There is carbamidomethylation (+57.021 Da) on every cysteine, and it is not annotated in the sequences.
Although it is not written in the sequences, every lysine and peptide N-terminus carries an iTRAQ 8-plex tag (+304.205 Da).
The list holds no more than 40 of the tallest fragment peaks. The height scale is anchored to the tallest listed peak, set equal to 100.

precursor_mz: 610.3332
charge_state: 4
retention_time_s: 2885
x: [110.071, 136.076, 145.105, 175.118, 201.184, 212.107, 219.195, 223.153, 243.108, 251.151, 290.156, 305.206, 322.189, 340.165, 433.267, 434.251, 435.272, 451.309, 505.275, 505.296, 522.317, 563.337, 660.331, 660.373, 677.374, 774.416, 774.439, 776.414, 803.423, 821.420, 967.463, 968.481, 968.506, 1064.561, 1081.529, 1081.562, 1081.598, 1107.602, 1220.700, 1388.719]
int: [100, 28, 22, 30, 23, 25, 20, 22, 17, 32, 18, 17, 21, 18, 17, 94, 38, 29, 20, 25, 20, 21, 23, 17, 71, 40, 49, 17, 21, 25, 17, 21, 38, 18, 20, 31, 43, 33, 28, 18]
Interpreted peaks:
y1: 175.118
y2: 322.189
y3: 435.272
y4: 563.337
y5: 677.374
y6: 774.416
y9: 1107.602
y10: 1220.700
b1: 434.251
b2: 505.296
b5: 821.420
b6: 968.506
b7: 1081.598
b11++: 776.414
b5-H2O: 803.423
b7-NH3: 1064.561
internal NQ: 243.108
internal LH: 251.151
internal PNQ: 340.165
immonium H: 110.071
immonium Y: 136.076
Putative peptide: EAQTSFLHLGYLPNQLFR (secure, 99%)
Elemental formula: C106[13C]7H172N29[15N]O30; Theoretical neutral mass: 2437.3061 Da; Precursor mass error: -1.0 ppm; Explained intensity: 64%; Protein: ATP-dependent RNA helicase (DDX1, A0ABI7X6H9); Observed mass: 2437.304 Da; Order taken from the database: Q3-S5, G10-Y11

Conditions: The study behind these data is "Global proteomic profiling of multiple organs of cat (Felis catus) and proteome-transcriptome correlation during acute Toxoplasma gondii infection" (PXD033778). This one is from Felis catus. Sample conditions: time: 7 days post-infection. The protease here was trypsin. The instrument in this experiment was TripleTOF 5600.